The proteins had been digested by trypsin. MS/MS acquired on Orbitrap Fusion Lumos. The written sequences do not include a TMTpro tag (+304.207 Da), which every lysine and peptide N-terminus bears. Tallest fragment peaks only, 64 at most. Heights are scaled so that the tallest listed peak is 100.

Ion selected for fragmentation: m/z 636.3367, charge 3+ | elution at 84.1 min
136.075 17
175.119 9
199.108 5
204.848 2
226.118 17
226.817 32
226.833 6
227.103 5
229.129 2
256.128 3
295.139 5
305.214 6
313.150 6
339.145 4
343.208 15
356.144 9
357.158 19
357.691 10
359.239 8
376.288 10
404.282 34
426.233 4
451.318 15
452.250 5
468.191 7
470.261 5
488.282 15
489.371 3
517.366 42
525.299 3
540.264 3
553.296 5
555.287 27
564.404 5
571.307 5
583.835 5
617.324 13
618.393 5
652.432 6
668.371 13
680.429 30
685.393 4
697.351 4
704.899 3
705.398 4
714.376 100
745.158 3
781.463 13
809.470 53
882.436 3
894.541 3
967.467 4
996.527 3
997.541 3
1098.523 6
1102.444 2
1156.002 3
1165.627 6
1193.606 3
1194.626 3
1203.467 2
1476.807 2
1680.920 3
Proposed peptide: VLYEMD[Dehydrated]GVPEELAR [85%]
Modifications: dehydration on D6
Bonds covered: 9 of 13
Measured neutral mass: 1905.988 Da
Annotated peaks:
| m/z | ion |
|---|---|
| 714.376 | y(6) |
| 809.470 | b(4) |
| 517.366 | b(2) |
| 404.282 | b(1) |
| 680.429 | b(3) |
| 136.075 | immonium Y |
| 488.282 | y(4) |
| 617.324 | y(5) |
| 357.691 | y(6)^2 |
| 376.288 | a(1) |
| 356.144 | PEE internal |
| 175.119 | y(1) |
| 359.239 | y(3) |
| 1098.523 | y(10) |
| 652.432 | a(3) |
| 305.214 | intact tag |
| 1165.627 | a(8) |
| 227.103 | PE internal |
| 199.108 | PE-28 internal |
| 697.351 | y(6)-17 |
| 540.264 | PEELA internal |
| 489.371 | a(2) |
| 1193.606 | b(8) |
| 229.129 | y(2)-17 |